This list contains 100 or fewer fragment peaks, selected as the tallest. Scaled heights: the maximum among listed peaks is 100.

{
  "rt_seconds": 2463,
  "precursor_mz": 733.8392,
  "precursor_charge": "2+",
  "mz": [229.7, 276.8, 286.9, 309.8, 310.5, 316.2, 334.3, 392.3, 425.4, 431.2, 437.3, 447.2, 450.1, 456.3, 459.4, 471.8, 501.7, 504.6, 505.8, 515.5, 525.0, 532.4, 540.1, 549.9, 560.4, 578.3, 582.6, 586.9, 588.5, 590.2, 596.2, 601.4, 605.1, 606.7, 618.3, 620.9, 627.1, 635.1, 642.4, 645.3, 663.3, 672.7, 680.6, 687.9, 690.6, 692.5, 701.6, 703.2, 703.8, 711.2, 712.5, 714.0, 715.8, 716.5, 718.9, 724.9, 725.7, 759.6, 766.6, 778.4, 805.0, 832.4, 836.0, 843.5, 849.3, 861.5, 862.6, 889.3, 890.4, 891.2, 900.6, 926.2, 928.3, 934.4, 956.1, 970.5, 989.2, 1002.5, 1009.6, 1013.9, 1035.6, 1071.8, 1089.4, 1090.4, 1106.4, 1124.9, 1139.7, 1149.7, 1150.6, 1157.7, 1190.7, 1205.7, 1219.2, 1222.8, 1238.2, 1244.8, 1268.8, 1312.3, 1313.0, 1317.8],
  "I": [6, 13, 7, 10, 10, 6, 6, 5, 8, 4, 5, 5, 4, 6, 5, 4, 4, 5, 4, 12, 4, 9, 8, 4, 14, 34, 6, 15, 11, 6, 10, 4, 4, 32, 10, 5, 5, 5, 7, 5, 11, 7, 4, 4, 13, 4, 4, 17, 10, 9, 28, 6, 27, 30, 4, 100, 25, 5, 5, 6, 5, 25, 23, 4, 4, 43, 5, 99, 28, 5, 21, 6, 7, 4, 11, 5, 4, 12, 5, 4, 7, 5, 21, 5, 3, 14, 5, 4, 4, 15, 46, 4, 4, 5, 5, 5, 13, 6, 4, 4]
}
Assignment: IYTSIGEDYDER(+6.02) 99%
Molecular formula: C57[13C]6H93N15O25 | Monoisotopic mass: 1465.6668 Da | Precursor mass error: -2.0 ppm | Share of listed intensity explained: 45% | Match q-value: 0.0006 | Neutral mass: 1465.664 Da
Peak identities:
y3 425.4
b4-H2O 447.2
b5-H2O 560.4
b5 578.3
y10-H2O²⁺ 586.9
y4 588.5
y10²⁺ 596.2
y5 703.2
prec-H2O²⁺ 724.9
y6 832.4
b8-H2O 861.5
b8-H2O isotope 862.6
y7 889.3
y7 isotope 890.4
y8 1002.5
y9 1089.4
y9 isotope 1090.4
b10 1157.7
y10 1190.7

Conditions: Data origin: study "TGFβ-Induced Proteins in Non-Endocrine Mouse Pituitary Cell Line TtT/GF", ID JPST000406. Taxon: Mus musculus. TtT/GF cells SILAC-labelled (light Arg/Lys vs 13C6 Arg/Lys); vehicle (light) mixed with TGFβ or SB431542 (heavy) samples; proteins fractionated into about 24 fractions; LC-MS/MS on LTQ Orbitrap. Sample details: strain: TtT/GF; material: cultured cells; silac mix: vehicle (light) and TGFβ (heavy); fraction: fraction 2. Enzyme used for proteolysis: trypsin. Instrument for these spectra: LTQ Orbitrap. Fragment masses are of low resolution, good to about 0.5 m/z.